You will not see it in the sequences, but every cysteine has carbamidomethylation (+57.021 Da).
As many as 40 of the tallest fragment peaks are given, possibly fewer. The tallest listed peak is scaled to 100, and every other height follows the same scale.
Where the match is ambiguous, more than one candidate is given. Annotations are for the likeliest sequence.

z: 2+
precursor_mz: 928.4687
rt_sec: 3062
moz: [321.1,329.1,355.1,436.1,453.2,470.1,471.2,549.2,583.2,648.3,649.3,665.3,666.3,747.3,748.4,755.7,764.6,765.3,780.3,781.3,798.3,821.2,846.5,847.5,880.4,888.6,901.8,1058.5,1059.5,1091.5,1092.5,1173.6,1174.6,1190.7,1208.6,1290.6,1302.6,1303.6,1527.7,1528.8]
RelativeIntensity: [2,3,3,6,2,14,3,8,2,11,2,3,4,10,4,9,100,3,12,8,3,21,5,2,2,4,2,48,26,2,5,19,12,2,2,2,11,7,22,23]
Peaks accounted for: 321.1 (y3); 436.1 (y4); 549.2 (y5); 648.3 (y6); 747.3 (y7); 846.5 (y8); 1058.5 (y10); 1173.6 (y11); 1302.6 (y12); 1527.7 (y14); 764.6 (y14^2+); 821.2 (y15^2+); 329.1 (b3); 798.3 (b7); 1208.6 (b11); 665.3 (b6-18); 666.3 (b6-17); 780.3 (b7-18); 1091.5 (b10-18); 1092.5 (b10-17); 1290.6 (b12-17); 649.3 (y6 iso1); 748.4 (y7 iso1); 847.5 (y8 iso1); 1059.5 (y10 iso1); 1174.6 (y11 iso1); 1303.6 (y12 iso1); 1528.8 (y14 iso1)
Ranked matches:
  QSLPQEDPDVVVIDSSK | confident
Mass error: +0.9 ppm | Bonds covered: 11 of 16 | Order not fixed by the main ion series: Q1-S2, P4-Q5, P8-D9, S15-K17

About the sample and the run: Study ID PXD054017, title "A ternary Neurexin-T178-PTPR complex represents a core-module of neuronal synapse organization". The study's record names Mus musculus and Rattus norvegicus. Experimental condition: material: brain membrane fraction; treatment: affinity purification with anti-TAFA1; method: Orbitrap Elite, CID top10. The peptides come from proteins digested with trypsin. Spectra were acquired by CID fragmentation. Fragment masses are of low resolution, good to about 0.5 m/z.